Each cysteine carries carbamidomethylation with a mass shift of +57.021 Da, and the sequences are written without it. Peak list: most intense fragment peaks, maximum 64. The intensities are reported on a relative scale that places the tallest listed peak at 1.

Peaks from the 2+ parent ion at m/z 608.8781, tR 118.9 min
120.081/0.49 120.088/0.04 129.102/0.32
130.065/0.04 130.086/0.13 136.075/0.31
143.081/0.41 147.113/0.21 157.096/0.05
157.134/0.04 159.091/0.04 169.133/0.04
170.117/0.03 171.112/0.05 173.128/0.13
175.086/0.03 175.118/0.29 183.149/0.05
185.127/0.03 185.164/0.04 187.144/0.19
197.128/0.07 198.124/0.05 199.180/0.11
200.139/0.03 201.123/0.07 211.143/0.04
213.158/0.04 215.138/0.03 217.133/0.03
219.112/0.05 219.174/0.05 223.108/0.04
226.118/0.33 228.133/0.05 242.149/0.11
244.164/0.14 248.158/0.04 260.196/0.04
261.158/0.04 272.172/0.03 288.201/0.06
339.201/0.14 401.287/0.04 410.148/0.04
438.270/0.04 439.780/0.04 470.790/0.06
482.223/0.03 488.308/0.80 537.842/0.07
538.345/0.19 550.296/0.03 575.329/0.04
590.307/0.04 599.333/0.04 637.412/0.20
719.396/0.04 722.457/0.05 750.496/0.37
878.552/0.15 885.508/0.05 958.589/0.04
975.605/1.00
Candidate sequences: {"[Carbamyl]-VVPQLVHILR": 0.99}
Mods: carbamylation on the N-terminus; Elemental formula: C56H97N17O13; Monoisotopic mass: 1215.7452 Da; Precursor error: -2.9 ppm; Share of listed intensity explained: 58%; Bonds covered: 9 of 9; From protein: AP-1 complex subunit gamma-like 2 (AP1G2, O75843); Species: Homo sapiens; Neutral mass: 1215.742 Da; Order taken from the database: none
Fragment assignments: [(143.081, "b1"), (169.133, "int(VP-CO)"), (175.118, "y1"), (185.164, "int(LV-CO)"), (197.128, "int(VP)"), (198.124, "int(PQ-CO)"), (213.158, "int(LV)"), (226.118, "int(PQ)"), (242.149, "b2"), (288.201, "y2"), (339.201, "b3"), (401.287, "y3"), (438.270, "int(VPQL)"), (439.780, "y7++"), (488.308, "y8++"), (537.842, "y9++"), (538.345, "y4"), (575.329, "int(PQLVH)"), (637.412, "y5"), (750.496, "y6"), (878.552, "y7"), (958.589, "y8-NH3"), (975.605, "y8")]

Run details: Derived from Homo sapiens. Recorded for this sample: run type: fraction series; strain: HEK293; material: cells; dose: 1 mg peptide; fraction: 06. The protease here was trypsin. Spectra were acquired by HCD fragmentation.